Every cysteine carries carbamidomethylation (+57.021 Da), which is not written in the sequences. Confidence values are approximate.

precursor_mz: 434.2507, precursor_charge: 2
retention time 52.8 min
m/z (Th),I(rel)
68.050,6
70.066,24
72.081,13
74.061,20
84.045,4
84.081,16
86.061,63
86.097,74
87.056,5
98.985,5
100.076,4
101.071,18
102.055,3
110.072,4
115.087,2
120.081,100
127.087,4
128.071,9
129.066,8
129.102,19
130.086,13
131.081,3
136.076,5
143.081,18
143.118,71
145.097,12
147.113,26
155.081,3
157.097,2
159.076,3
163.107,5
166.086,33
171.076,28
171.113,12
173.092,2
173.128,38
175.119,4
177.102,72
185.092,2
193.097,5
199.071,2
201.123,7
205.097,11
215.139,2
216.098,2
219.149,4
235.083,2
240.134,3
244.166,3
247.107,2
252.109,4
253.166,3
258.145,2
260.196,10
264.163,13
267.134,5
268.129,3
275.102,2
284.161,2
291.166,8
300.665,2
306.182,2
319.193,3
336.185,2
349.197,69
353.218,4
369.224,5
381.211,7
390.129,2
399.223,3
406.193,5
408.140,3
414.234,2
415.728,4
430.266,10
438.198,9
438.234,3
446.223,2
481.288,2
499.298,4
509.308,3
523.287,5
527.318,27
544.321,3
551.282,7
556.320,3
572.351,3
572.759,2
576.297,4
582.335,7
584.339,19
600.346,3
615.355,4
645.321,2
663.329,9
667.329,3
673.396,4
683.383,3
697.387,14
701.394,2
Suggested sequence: GLP(ox)GPP(ox)GIK - more likely than not, 70%
Precursor neutral mass: 866.487 Da
Peak labels:
mz,ion
70.066,imm P
84.081,imm K-NH3
86.097,imm L/I
129.102,y1-H2O
130.086,y1-NH3
143.118,a2
147.113,y1
171.113,b2
260.196,y2
264.163,y5(2+)
268.129,internal P(ox)GP
284.161,b3
349.197,y7(2+)
381.211,internal LP(ox)GP
430.266,y4
438.198,internal P(ox)GPP(ox)G
438.234,b5
523.287,a6
527.318,y5
551.282,b6
584.339,y6
697.387,y7

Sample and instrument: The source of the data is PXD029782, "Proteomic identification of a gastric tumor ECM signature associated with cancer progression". The sample comes from Homo sapiens. Sample details: material: normal distant gastric mucosa ECM (decellularized); clinical group: gastric adenocarcinoma patient. Proteins were proteolysed with trypsin. Fragmentation by HCD; spectra measured on Q Exactive.